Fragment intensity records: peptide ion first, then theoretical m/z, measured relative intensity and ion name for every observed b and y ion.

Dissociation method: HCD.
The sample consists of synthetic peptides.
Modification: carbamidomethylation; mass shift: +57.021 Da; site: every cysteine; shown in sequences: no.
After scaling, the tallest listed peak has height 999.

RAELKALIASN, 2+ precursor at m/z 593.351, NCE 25
    133.06(289) (y1)
    220.09(457) (y2)
    228.15(20) (b2)
    291.13(529) (y3)
    335.21(46) (b6(2+))
    357.19(141) (b3)
    391.75(279) (b7(2+))
    404.21(212) (y4)
    448.29(754) (b8(2+))
    470.27(73) (b4)
    483.81(999) (b9(2+))
    517.30(72) (y5)
    527.32(966) (b10(2+))
    588.34(54) (y6)
    598.37(264) (b5)
    669.40(189) (b6)
    716.43(17) (y7)
    782.49(277) (b7)
    829.51(33) (y8)
    895.57(405) (b8)
    966.61(176) (b9)
    1029.59(15) (y10)
    1053.64(22) (b10)

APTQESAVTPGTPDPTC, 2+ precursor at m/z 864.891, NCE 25
    179.05(101) (y1)
    280.10(33) (y2)
    377.15(470) (y3)
    398.20(22) (b4)
    492.18(28) (y4)
    527.25(58) (b5)
    589.23(508) (y5)
    614.28(54) (b6)
    685.32(104) (b7)
    690.28(25) (y6)
    747.30(26) (y7)
    784.38(326) (b8)
    844.35(999) (y8)
    885.43(407) (b9)
    945.40(428) (y9)
    1039.51(23) (b11)
    1044.47(22) (y10)
    1140.55(182) (b12)
    1352.63(89) (b14)

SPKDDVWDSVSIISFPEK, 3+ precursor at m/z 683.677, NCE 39
    147.11(198) (y1)
    157.10(81) (b3(2+))
    185.09(56) (b2)
    187.11(57) (y3(2+))
    276.16(79) (y2)
    313.19(48) (b3)
    373.21(999) (y3)
    414.70(47) (b7(2+))
    428.21(53) (b4)
    472.21(91) (b8(2+))
    515.73(34) (b9(2+))
    520.28(203) (y4)
    543.24(100) (b5)
    607.31(236) (y5)
    642.31(409) (b6)
    720.39(258) (y6)
    828.39(80) (b7)
    833.48(68) (y7)
    920.51(187) (y8)
    943.42(83) (b8)
    1019.58(19) (y9)
    1030.45(72) (b9)
    1106.61(17) (y10)
    1216.55(17) (b11)
    1221.64(14) (y11)

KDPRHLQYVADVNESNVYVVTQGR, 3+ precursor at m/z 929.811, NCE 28
    175.12(57) (y1)
    232.14(92) (y2)
    244.13(422) (b2)
    360.20(66) (y3)
    438.25(75) (b7(2+))
    461.25(293) (y4)
    497.28(40) (b4)
    519.78(208) (b8(2+))
    560.32(432) (y5)
    569.31(288) (b9(2+))
    604.83(258) (b10(2+))
    659.38(430) (y6)
    662.34(696) (b11(2+))
    711.88(326) (b12(2+))
    747.43(47) (b6)
    768.90(234) (b13(2+))
    822.45(999) (y7)
    833.42(340) (b14(2+))
    875.48(38) (b7)
    876.94(110) (b15(2+))
    921.52(284) (y8)
    933.96(214) (b16(2+))
    983.49(365) (b17(2+))
    1035.56(273) (y9)
    1065.02(140) (b18(2+))
    1114.56(124) (b19(2+))
    1122.59(380) (y10)
    1137.62(41) (b9)
    1164.09(50) (b20(2+))
    1251.63(124) (y11)
    1272.65(315) (y22(2+))
    1323.68(56) (b11)
    1365.68(172) (y12)
    1422.75(39) (b12)

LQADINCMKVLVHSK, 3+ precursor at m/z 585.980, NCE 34
    147.11(999) (y1)
    234.14(540) (y2)
    242.15(613) (b2)
    313.19(117) (b3)
    371.20(631) (y3)
    428.21(75) (b4)
    470.27(226) (y4)
    551.30(184) (y9(2+))
    583.36(300) (y5)
    587.29(79) (b10(2+))
    608.32(421) (y10(2+))
    664.86(446) (y11(2+))
    682.42(278) (y6)
    722.38(296) (y12(2+))
    757.89(746) (y13(2+))
    805.41(103) (b14(2+))
    810.52(131) (y7)
    821.92(97) (y14(2+))
    941.56(170) (y8)
    1101.59(155) (y9)
    1215.63(123) (y10)

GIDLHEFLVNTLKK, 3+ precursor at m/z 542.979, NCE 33
    147.11(146) (y1)
    171.11(228) (b2)
    245.17(24) (y4(2+))
    275.21(215) (y2)
    286.14(118) (b3)
    302.19(65) (y5(2+))
    351.73(116) (y6(2+))
    388.29(95) (y3)
    489.34(212) (y4)
    536.28(59) (b5)
    603.38(639) (y5)
    614.86(454) (y10(2+))
    665.33(88) (b6)
    671.40(166) (y11(2+))
    702.45(294) (y6)
    728.91(999) (y12(2+))
    812.39(401) (b7)
    815.53(99) (y7)
    925.48(327) (b8)
    962.60(149) (y8)
    1024.55(52) (b9)
    1091.65(165) (y9)

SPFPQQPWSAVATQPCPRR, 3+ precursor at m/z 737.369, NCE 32
    175.12(61) (y1)
    185.09(218) (b2)
    214.64(3) (y3(2+))
    332.16(101) (b3)
    343.18(20) (y5(2+))
    407.21(9) (y6(2+))
    428.27(13) (y3)
    429.21(14) (b4)
    457.73(13) (y7(2+))
    493.25(17) (y8(2+))
    542.79(16) (y9(2+))
    557.27(16) (b5)
    578.31(25) (y10(2+))
    621.82(52) (y11(2+))
    685.36(56) (y5)
    714.86(56) (y12(2+))
    763.39(876) (y13(2+))
    813.41(15) (y6)
    827.42(220) (y14(2+))
    891.45(130) (y15(2+))
    914.46(18) (y7)
    939.97(999) (y16(2+))
    968.46(32) (b8)
    985.50(20) (y8)
    1013.51(176) (y17(2+))
    1018.49(9) (b18(2+))
    1062.03(3) (y18(2+))
    1084.57(8) (y9)
    1126.53(7) (b10)
    1155.61(9) (y10)
    1225.60(16) (b11)
    1242.64(15) (y11)
    1525.74(17) (b14)
    1525.77(17) (y13)